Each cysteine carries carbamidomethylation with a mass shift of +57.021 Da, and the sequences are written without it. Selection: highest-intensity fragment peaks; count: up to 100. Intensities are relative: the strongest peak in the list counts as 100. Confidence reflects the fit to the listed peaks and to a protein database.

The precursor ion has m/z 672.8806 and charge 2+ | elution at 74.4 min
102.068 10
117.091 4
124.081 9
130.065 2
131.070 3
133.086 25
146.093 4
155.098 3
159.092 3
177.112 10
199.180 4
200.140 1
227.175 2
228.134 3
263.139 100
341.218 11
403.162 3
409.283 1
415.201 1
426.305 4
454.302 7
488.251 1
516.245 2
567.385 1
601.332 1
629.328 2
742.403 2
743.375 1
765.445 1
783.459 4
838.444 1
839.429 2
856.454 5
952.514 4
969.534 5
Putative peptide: LINILTDWIPF
Reliability: 99%
Close rivals: none found
Theoretical neutral mass: 1343.7489 Da; Mass error: -1.7 ppm; Share of listed intensity explained: 65%; Order taken from the database: T6-D7, P10-F11
Marked peaks:
- 159.092: imm(W)
- 199.180: a2
- 200.140: int(IN-CO)
- 227.175: b2
- 228.134: int(IN)
- 263.139: y2
- 341.218: b3
- 403.162: int(TDW)
- 426.305: a4
- 454.302: b4
- 516.245: int(LTDW)
- 567.385: b5
- 765.445: b7-H2O
- 783.459: b7
- 952.514: b8-NH3
- 969.534: b8

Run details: The sample was sourced from Nezara viridula. Sample conditions: material: salivary glands; sex and stage: mature female; extract: soluble protein extract, trypsin digest. The digest was prepared with trypsin. Spectra were acquired on Q Exactive Plus.